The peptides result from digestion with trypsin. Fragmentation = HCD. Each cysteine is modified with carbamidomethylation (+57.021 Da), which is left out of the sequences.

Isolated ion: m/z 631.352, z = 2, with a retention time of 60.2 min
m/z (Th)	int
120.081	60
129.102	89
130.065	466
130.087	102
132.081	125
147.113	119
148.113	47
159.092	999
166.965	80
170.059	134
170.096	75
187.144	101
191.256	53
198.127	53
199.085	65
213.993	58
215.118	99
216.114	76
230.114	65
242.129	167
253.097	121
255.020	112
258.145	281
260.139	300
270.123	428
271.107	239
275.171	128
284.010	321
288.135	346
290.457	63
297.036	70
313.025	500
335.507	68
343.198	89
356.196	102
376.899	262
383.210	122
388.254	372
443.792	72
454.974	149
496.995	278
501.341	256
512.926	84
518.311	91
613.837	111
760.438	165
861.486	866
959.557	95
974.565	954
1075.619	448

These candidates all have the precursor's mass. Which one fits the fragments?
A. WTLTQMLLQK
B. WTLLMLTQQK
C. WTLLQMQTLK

A fits best.

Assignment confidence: almost certain
Fragment ions: 129.102 [y1-H2O], 130.087 [y1-NH3], 147.113 [y1], 159.092 [W immonium], 230.114 [int. TQ], 258.145 [y2-NH3], 260.139 [a2], 270.123 [b2-H2O], 275.171 [y2], 288.135 [b2], 343.198 [int. LTQ], 383.210 [b3-H2O], 388.254 [y3], 501.341 [y4], 760.438 [y6], 861.486 [y7], 974.565 [y8], 1075.619 [y9]